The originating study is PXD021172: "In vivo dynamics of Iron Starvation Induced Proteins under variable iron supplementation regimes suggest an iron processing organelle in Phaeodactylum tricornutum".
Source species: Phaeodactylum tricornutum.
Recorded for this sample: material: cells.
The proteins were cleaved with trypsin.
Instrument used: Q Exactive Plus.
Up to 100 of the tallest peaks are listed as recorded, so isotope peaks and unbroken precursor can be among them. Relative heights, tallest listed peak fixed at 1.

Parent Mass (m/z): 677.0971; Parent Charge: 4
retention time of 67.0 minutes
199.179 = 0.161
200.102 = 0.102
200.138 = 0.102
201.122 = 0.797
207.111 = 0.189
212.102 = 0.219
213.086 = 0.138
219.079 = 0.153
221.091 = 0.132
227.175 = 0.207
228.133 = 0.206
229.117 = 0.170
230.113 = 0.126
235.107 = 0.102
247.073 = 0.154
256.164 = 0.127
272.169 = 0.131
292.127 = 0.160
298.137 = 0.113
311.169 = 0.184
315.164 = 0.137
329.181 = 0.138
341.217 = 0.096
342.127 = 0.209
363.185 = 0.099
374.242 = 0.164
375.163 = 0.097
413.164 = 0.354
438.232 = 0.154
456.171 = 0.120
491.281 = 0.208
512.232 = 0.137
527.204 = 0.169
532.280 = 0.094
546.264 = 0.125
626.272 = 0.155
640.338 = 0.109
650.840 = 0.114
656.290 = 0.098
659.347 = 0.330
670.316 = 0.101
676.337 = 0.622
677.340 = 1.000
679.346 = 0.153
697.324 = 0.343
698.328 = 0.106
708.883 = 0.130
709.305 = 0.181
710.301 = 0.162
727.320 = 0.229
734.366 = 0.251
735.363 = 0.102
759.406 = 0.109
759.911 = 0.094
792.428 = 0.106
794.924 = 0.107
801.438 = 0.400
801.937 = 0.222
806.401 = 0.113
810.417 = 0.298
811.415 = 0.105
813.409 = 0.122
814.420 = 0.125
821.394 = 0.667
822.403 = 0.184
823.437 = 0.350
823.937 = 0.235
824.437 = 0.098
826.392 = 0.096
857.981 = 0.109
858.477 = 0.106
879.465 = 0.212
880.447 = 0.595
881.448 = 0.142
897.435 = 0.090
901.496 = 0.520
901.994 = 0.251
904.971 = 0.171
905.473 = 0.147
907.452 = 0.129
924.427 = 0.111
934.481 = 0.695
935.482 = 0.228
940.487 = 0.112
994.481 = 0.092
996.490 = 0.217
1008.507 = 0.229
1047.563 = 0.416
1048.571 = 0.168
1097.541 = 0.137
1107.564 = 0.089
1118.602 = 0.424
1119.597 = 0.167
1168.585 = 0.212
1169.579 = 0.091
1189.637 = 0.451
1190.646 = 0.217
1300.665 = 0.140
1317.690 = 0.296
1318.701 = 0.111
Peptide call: SINPDEAVAYGATVQAAILSGADKSEK
How sure: 0.99
PTMs: none
Error: +1.4 ppm
Explained intensity: 57%
From protein: Protein heat shock protein Hsp70 (HSP70A, B7FQ84)
Location: 363-389
Species: Phaeodactylum tricornutum
Neutral mass: 2704.359 Da
Residues whose order the peaks leave open: S1-I2, P4-E6, G21-D23, S25-K27
Labelled peaks:
int. IL-CO: 199.179
int. QA: 200.102
int. IN-CO: 200.138
b2: 201.122
int. AY-CO: 207.111
int. NP: 212.102
int. PD: 213.086
int. YG: 221.091
int. IL: 227.175
int. IN: 228.133
int. GAT: 230.113
int. AY: 235.107
int. AAI: 256.164
int. AYG: 292.127
b3-NH3: 298.137
int. TVQ-H2O: 311.169
b3: 315.164
int. TVQ: 329.181
int. PDE: 342.127
y3: 363.185
int. PDEA: 413.164
int. NPDE: 456.171
y4: 491.281
int. PDEAV: 512.232
y13-NH3^2: 650.840
b6: 656.290
y13^2: 659.347
y14^2: 708.883
b7-H2O: 709.305
b7: 727.320
y7: 734.366
y7 isotope: 735.363
y15^2: 759.406
y15^2 isotope: 759.911
y16^2: 794.924
y17-H2O^2: 814.420
y8: 821.394
y8 isotope: 822.403
y17^2: 823.437
y17^2 isotope: 823.937
y17^2 2nd isotope: 824.437
b8: 826.392
b9: 897.435
y18^2: 904.971
y18^2 isotope: 905.473
y9: 934.481
y9 isotope: 935.482
y19^2: 940.487
y10: 1047.563
y10 isotope: 1048.571
y11: 1118.602
y11 isotope: 1119.597
y12: 1189.637
y12 isotope: 1190.646
y13-NH3: 1300.665
y13: 1317.690
y13 isotope: 1318.701
Another precursor seems to contribute: EVSIGAIRDPISLFTQQR (3+), giving b2 229.117, y4 532.280, y5 679.346, y6 792.428, y7 879.465